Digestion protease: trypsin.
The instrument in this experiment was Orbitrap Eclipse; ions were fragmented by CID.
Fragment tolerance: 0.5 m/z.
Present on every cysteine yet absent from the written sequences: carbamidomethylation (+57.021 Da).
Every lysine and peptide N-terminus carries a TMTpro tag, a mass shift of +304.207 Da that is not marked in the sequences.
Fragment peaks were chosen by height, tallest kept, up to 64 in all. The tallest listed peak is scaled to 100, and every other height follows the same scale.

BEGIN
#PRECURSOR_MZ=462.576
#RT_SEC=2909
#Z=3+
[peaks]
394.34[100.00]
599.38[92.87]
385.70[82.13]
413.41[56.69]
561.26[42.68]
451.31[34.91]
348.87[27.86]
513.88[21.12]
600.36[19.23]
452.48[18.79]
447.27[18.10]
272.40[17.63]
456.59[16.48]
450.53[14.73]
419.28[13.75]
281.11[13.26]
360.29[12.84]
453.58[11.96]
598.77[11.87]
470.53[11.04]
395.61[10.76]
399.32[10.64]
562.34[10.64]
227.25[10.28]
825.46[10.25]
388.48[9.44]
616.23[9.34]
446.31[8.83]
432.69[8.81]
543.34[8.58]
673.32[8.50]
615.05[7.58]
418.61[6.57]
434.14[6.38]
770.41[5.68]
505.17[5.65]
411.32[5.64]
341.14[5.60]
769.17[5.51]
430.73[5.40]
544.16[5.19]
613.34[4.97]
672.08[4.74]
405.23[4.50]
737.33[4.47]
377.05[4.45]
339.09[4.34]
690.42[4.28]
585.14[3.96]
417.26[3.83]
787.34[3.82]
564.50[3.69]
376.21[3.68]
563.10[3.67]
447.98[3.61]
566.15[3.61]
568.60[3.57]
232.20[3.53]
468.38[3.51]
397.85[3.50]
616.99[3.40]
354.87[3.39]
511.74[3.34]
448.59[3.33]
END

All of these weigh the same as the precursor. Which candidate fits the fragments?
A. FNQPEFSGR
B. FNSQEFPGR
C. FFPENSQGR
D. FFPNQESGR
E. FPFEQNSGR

C, sequence FFPENSQGR.

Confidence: 99%
Fragment assignments: 232.20 is y2, 281.11 is y5^2, 360.29 is y3, 394.34 is y7^2, 413.41 is b4^2, 447.27 is y4, 456.59 is precursor-H2O^3, 470.53 is b5^2, 513.88 is b6^2, 543.34 is y5-H2O, 561.26 is y5, 562.34 is y5 13C, 599.38 is b2, 600.36 is b2 13C, 673.32 is y6-NH3, 690.42 is y6, 770.41 is y7-NH3, 787.34 is y7, 825.46 is b4